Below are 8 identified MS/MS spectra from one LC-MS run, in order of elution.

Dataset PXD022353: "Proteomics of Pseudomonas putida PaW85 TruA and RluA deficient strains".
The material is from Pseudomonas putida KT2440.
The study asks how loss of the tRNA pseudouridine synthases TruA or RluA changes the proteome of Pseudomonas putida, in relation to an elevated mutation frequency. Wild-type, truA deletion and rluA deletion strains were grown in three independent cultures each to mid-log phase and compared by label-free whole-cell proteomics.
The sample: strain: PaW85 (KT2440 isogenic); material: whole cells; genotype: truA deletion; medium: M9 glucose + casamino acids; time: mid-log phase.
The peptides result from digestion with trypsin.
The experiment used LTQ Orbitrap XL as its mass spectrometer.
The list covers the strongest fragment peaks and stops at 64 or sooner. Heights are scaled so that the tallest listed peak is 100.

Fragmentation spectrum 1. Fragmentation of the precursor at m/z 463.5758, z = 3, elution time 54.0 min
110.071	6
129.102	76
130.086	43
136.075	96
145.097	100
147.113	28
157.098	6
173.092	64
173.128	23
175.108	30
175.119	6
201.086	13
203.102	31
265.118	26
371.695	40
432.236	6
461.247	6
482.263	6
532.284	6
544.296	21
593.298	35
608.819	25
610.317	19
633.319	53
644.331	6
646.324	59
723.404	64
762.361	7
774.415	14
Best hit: TAEAELKNASAQR, 99%
Modifications: none; Error: +0.0 ppm; Cleavages seen: 8 of 12
Labelled peaks:
145.097	a2
173.092	b2
646.324	y6
608.819	y11++
544.296	y10++
774.415	y7
532.284	y5
175.119	y1
644.331	y12++
461.247	y4

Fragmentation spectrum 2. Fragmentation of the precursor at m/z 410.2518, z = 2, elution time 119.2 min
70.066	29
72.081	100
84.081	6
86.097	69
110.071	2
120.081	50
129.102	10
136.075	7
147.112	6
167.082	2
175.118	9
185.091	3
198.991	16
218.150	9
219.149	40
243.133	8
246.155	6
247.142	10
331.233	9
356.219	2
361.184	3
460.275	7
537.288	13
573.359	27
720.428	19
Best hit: VFIELAK, 95%
Modifications: none; Error: -1.4 ppm; Cleavages seen: 6 of 6
Labelled peaks:
72.081	imm(V)
86.097	imm(L/I)
120.081	imm(F)
219.149	a2
573.359	y5
720.428	y6
129.102	y1-H2O
247.142	b2
331.233	y3
218.150	y2
243.133	internal IE
460.275	y4
147.112	y1
84.081	imm(K-NH3)
356.219	internal IEL

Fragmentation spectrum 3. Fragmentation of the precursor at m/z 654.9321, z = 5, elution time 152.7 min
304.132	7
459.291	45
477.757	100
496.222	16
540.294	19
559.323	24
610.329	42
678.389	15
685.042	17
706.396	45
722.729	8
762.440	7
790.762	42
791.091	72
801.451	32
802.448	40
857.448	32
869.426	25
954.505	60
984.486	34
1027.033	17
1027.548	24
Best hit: KGPYLFYDAQASDRPVNEPPAPPWDPSKK, 90%
Modifications: none; Error: +2.9 ppm; Cleavages seen: 7 of 28
Labelled peaks:
477.757	y8++
954.505	y8
706.396	b6
459.291	y4
610.329	y11++
984.486	b8
857.448	y7
559.323	b5
496.222	internal PPWD

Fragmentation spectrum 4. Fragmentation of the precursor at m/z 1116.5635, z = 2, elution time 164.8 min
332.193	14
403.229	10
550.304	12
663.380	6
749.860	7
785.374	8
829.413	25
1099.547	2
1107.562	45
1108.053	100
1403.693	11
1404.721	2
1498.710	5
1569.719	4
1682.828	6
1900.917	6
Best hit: QRETATAAPANNAMAALFANAK, 90%
Modifications: none; Error: +0.3 ppm; Cleavages seen: 6 of 21
Labelled peaks:
1108.053	p-NH3++
1107.562	p-H2O++
829.413	b8
332.193	y3
550.304	y5
1403.693	y14
403.229	y4
785.374	b16++
749.860	b15++
1900.917	b19
663.380	y6
1682.828	b17
1498.710	b15
1569.719	b16

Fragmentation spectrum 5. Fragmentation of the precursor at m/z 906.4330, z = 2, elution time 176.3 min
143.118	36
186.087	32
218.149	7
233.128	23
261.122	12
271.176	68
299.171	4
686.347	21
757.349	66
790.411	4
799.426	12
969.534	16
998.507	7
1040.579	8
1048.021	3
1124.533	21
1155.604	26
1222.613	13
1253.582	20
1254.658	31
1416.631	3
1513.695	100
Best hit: GAGIPYEGNYSGWLEAK, 90%
Modifications: none; Error: -0.6 ppm; Cleavages seen: 7 of 16
Labelled peaks:
1513.695	y13
271.176	a4
757.349	y13++
186.087	b3
233.128	internal PY-CO
686.347	y6-NH3
1124.533	y10
1253.582	y11
261.122	internal PY
218.149	y2
790.411	y7
299.171	b4
1416.631	y12
Probably co-isolated: LGC[Carbamidomethyl]EVVDAGILPDDLAR (2+, m/z 906.96): y7 799.426, y9 969.534, y10 1040.579, y11 1155.604

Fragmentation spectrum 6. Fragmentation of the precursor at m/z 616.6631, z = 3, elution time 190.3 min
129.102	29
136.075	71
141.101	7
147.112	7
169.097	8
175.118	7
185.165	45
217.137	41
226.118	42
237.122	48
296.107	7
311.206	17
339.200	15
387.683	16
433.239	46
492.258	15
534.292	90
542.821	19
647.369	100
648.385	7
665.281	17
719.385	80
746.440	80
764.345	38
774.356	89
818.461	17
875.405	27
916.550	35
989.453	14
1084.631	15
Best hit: SGYEDLVPAGIVLTGGTAK, 99%
Modifications: none; Error: -0.1 ppm; Cleavages seen: 9 of 18
Labelled peaks:
647.369	y7
534.292	y6
746.440	y8
136.075	imm(Y)
433.239	y5
226.118	internal PAG
764.345	b7
916.550	y10
129.102	y1-H2O
542.821	y12++
665.281	b6
1084.631	y12
339.200	internal PAGI
989.453	b10
169.097	internal PA
147.112	y1
141.101	internal PA-CO

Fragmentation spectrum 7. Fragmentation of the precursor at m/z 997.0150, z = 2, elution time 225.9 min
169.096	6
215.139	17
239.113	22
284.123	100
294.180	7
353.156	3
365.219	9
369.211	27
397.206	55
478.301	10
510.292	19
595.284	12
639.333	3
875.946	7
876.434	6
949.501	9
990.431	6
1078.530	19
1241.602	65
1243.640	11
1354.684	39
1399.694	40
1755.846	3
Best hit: EIPADIIYEDDQILAFK, 99%
Modifications: none; Error: +3.1 ppm; Cleavages seen: 8 of 16
Labelled peaks:
284.123	internal PAD
1241.602	y10
397.206	internal IPAD
1354.684	y11
1078.530	y9
510.292	internal PADII
215.139	a2
478.301	y4
365.219	y3
949.501	y8
875.946	y15++
294.180	y2
639.333	b6

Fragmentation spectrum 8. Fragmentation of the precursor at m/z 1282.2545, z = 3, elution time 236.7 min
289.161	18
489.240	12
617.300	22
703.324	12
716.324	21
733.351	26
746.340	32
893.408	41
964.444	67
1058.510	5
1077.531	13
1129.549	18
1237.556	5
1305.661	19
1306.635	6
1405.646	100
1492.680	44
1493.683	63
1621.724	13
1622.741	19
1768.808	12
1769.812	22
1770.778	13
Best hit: [Gln->pyro-Glu]-QIAEQYPHLANGIEVTDDVFESPAC[Carbamidomethyl]IAFEQAENR, 90%
Modifications: cyclisation to pyroglutamate on the N-terminus and carbamidomethylation on C25; Error: -7.0 ppm; Cleavages seen: 12 of 33
Labelled peaks:
1405.646	y12
964.444	y8
1493.683	y13 isotope
1492.680	y13
893.408	y7
746.340	y6
617.300	y5
1769.812	b32-H2O++
716.324	b6
1622.741	y14 isotope
289.161	y2
1621.724	y14
1077.531	y9
489.240	y4
703.324	y12++
1237.556	y10